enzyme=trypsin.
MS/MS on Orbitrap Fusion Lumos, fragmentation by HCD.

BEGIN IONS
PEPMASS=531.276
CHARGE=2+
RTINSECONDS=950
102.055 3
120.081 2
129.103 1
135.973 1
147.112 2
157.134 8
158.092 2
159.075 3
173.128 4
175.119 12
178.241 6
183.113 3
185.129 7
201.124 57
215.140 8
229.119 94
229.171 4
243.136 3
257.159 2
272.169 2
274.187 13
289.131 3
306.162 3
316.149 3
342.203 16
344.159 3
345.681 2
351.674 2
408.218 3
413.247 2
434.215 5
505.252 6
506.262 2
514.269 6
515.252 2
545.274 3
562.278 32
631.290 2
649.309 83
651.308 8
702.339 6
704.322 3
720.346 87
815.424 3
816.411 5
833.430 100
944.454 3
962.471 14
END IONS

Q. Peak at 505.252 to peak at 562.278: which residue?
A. The difference is 57.026, which corresponds to glycine (G), residue mass 57.021.

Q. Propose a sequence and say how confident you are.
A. VELASGAQMR - firm

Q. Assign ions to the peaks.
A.
102.055: imm. E
157.134: internal-LA-CO
158.092: y_1-NH3
159.075: internal-AS
175.119: y_1
185.129: internal-LA
201.124: a_2
215.140: internal-EL-CO
229.119: b_2
243.136: internal-EL
289.131: y_2-NH3
306.162: y_2
316.149: y_6-H2O²⁺
342.203: b_3
344.159: internal-SGAQ
351.674: y_7-H2O²⁺
408.218: y_8-H2O²⁺
434.215: y_3
505.252: y_4
562.278: y_5
631.290: y_6-H2O
649.309: y_6
702.339: y_7-H2O
720.346: y_7
815.424: y_8-H2O
816.411: y_8-NH3
833.430: y_8
944.454: y_9-H2O
962.471: y_9